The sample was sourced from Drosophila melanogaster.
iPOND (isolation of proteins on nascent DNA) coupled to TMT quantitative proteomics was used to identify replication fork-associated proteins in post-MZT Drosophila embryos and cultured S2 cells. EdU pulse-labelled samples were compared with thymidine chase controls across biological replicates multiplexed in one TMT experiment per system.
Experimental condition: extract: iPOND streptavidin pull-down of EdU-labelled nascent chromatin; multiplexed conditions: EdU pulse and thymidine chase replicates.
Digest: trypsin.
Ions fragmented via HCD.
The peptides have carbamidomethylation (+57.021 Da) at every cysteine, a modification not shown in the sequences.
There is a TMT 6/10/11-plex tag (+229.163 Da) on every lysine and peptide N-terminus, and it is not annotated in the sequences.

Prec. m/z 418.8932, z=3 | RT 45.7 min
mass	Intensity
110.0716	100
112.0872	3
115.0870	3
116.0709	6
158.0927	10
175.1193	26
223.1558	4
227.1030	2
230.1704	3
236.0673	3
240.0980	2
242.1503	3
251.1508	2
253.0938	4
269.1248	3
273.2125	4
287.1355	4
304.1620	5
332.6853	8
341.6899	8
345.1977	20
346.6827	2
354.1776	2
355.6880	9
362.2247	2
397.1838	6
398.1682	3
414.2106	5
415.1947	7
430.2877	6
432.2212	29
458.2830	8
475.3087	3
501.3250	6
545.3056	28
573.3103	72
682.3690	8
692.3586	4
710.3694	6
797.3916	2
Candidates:
1. DIDHIQER (99%)
Chemical formula: C50[13C]4H88N15[15N]O18
Calculated monoisotopic mass: 1253.6567 Da
Precursor error: +0.8 ppm
Explained intensity: 88%
Bond coverage: 7 of 7
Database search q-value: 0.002
Protein: Pyruvate dehydrogenase E1 component subunit alpha (Pdha1, Q7KVX1)
Species: Drosophila melanogaster
Neutral mass: 1253.658 Da
Order not fixed by the main ion series: none
Assignments:
| m/z | ion |
|---|---|
| 110.0716 | imm H |
| 112.0872 | imm R-17 |
| 158.0927 | y1-17 |
| 175.1193 | y1 |
| 223.1558 | int(HI-28) |
| 230.1704 | intact tag |
| 242.1503 | int(IQ) |
| 251.1508 | int(HI) |
| 253.0938 | int(DH) |
| 287.1355 | y2-17 |
| 304.1620 | y2 |
| 341.6899 | y5^2+ |
| 345.1977 | b1 |
| 346.6827 | b4-18^2+ |
| 355.6880 | b4^2+ |
| 414.2106 | y3-18 |
| 415.1947 | y3-17 |
| 430.2877 | a2 |
| 432.2212 | y3 |
| 458.2830 | b2 |
| 545.3056 | y4 |
| 573.3103 | b3 |
| 682.3690 | y5 |
| 692.3586 | b4-18 |
| 710.3694 | b4 |
| 797.3916 | y6 |